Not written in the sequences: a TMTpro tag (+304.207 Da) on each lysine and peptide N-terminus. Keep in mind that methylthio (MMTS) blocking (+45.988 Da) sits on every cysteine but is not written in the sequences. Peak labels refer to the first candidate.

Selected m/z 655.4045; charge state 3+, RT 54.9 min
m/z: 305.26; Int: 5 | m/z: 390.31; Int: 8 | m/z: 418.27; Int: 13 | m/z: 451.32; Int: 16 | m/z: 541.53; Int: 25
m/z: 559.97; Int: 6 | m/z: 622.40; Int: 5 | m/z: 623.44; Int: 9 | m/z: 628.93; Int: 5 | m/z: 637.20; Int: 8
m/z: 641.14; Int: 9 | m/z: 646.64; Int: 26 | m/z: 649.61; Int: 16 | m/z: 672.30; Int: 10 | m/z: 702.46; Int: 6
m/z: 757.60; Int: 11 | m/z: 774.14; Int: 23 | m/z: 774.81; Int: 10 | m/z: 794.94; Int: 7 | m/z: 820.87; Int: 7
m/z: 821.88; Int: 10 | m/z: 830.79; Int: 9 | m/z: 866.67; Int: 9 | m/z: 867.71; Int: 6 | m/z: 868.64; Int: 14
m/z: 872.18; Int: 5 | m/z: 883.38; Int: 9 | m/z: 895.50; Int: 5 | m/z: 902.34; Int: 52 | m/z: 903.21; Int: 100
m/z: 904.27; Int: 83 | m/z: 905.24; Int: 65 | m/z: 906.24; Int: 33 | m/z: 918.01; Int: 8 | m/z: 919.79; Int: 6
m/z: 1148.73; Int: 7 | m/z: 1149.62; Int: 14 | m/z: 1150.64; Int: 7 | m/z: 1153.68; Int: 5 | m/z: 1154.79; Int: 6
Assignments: 451.32 -> y1+ +K; 672.30 -> y7++; 774.14 -> y9++ +GF; 418.27 -> b1+ +L; 622.40 -> b3+ +GF; 757.60 -> b9++; 866.67 -> y2-NH3+; 541.53 -> b8++ or y4++; 883.38 -> b6+ or y2+; 649.61 -> precursor-H2O+++; 867.71 -> y2-NH3+ iso1
Best match: LGFSSSPTKK
Confidence: 0.90
Other contenders: nothing close
Elemental formula: C71[13C]21H153N15[15N]6O24; Monoisotopic mass: 1963.1924 Da; Precursor error: -0.4 ppm; Cleavages seen: 3 of 9; Source protein: Protein AHNAK2 (AHNAK2, Q8IVF2); Order not shown by the fragments: G2-F3, S4-K9

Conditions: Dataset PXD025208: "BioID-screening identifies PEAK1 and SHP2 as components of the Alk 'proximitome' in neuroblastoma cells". Species: Homo sapiens. The proteins underwent trypsin digestion. Data were collected with CID fragmentation on Orbitrap Fusion Lumos. Fragment m/z values are accurate only to about 0.5.